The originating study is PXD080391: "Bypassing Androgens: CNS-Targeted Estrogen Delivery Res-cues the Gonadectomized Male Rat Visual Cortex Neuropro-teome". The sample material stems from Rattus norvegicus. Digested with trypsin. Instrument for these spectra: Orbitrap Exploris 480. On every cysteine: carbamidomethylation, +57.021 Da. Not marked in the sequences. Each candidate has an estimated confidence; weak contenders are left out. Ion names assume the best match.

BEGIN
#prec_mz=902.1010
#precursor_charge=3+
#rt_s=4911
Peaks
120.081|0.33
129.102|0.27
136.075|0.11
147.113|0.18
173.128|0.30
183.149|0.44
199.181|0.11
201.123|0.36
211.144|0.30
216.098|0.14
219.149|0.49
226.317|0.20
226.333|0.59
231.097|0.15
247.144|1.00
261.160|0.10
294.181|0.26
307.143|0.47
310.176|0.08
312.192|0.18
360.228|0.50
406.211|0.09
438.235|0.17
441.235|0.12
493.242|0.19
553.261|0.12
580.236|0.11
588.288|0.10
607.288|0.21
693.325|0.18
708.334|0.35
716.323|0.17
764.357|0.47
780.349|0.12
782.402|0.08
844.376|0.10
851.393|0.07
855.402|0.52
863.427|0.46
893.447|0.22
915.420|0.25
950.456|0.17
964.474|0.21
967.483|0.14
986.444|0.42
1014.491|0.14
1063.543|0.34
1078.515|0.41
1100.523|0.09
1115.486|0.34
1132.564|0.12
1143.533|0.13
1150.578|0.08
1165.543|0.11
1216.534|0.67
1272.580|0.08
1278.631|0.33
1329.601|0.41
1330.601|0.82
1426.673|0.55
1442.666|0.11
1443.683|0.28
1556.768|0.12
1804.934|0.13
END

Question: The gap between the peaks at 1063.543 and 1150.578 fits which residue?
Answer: Gap of 87.035 observed, consistent with residue mass 87.032 for serine (S).

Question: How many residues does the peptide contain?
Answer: Number of residues: 24.

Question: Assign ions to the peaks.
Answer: imm. F (120.08) | y1-H2O (129.10) | y1 (147.11) | a2 (173.13) | PL-CO internal (183.15) | b2 (201.12) | PL internal (211.14) | SQ internal (216.10) | TE internal (231.10) | PLT-H2O internal (294.18) | y2 (307.14) | PLT internal (312.19) | y3 (406.21) | PLTE internal (441.24) | y4 (493.24) | PEDTH internal (580.24) | y5 (607.29) | PEDTHL internal (693.33) | y6 (708.33) | b7 (780.35) | y7 (855.40) | b9 (964.47) | y8 (986.44) | b10 (1063.54) | y9 (1115.49) | b11-H2O (1132.56) | b11 (1150.58) | y10 (1216.53) | b12 (1278.63) | y12 (1426.67)

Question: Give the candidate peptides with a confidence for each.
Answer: ISPEDTHLAVSQPLTEMFTNSVCK
Assignment confidence: confident, 99%

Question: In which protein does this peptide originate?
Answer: Small glutamine-rich tetratricopeptide repeat-containing protein beta (Sgtb, Q80W98), residues 45 to 68.

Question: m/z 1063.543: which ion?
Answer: The ion observed at m/z 1063.543 is b10. It represents the first 10 residues (ISPEDTHLAV), charge 1+.